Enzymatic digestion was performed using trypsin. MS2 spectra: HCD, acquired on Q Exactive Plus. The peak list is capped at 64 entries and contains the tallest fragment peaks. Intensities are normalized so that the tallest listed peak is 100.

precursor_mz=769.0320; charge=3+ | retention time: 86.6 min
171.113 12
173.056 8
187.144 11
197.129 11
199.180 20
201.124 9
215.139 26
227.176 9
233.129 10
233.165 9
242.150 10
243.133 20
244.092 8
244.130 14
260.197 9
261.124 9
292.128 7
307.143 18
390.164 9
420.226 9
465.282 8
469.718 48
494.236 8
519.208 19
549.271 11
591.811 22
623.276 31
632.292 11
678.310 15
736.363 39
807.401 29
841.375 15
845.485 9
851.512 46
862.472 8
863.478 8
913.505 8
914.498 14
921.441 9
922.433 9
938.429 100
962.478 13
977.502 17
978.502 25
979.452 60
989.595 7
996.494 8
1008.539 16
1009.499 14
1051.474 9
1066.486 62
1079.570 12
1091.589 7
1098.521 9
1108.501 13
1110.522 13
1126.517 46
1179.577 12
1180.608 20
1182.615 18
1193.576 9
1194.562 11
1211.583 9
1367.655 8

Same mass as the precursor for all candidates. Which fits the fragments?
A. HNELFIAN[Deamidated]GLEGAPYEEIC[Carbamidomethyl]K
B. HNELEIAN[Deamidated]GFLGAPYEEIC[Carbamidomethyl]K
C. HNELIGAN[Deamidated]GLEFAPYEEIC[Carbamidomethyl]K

Option B. Ion matches (b and y): 10 for A, 17 for B and 9 for C.

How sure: 95%
Fragment matches:
int. LG	171.11
int. N[Deamidated]G	173.06
int. EL-CO	215.14
int. PY-CO	233.13
int. LGA	242.15
int. EL	243.13
int. NE	244.09
int. PY	261.12
y2	307.14
int. PYE	390.16
y3	420.23
y7++	469.72
b4	494.24
int. PYEE	519.21
y4	549.27
b5	623.28
int. PYEEI	632.29
y5	678.31
b6	736.36
b7	807.40
y6	841.38
b8	922.43
y7	938.43
b9	979.45
y9	1066.49
a10	1098.52
b10-H2O	1108.50
b10	1126.52
y10	1179.58
b13	1367.66